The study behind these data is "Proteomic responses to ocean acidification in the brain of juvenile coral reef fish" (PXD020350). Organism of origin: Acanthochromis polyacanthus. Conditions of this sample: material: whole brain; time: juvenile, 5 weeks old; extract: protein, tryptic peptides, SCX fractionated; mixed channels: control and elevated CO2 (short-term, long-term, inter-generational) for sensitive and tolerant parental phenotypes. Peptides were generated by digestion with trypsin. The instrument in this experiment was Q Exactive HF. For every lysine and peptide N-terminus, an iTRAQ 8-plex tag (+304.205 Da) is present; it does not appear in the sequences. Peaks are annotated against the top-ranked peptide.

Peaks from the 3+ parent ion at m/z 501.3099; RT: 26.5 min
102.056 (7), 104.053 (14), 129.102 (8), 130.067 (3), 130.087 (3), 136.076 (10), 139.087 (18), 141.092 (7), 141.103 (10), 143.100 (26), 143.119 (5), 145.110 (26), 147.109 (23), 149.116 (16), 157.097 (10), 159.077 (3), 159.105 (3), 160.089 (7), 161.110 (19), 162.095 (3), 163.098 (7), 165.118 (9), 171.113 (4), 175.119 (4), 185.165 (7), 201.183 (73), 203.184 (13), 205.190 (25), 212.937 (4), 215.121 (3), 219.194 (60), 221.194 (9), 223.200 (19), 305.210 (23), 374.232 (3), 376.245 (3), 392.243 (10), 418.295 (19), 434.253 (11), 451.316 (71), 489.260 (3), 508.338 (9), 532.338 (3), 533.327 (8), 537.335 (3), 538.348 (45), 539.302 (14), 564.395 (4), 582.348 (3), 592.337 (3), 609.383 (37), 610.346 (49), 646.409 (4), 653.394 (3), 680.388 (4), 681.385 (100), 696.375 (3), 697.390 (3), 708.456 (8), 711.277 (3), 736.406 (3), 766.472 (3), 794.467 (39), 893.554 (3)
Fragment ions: 451.316 y1, 538.348 y2, 609.383 y3, 708.456 y4, 392.243 b1, 610.346 b3, 681.385 b4, 794.467 b5, 592.337 b3-H2O, 582.348 a3, 766.472 a5, 305.210 whole tag
Likeliest peptide: SFAALVASK, probability 99%
Mods: only the fixed ones | Calculated mass: 1500.9125 Da | Mass error: -3.1 ppm | Intensity explained: 41% | Bonds covered: 7 of 8 | Protein's organism: Acanthochromis polyacanthus | Residues the ladder does not order: F2-A3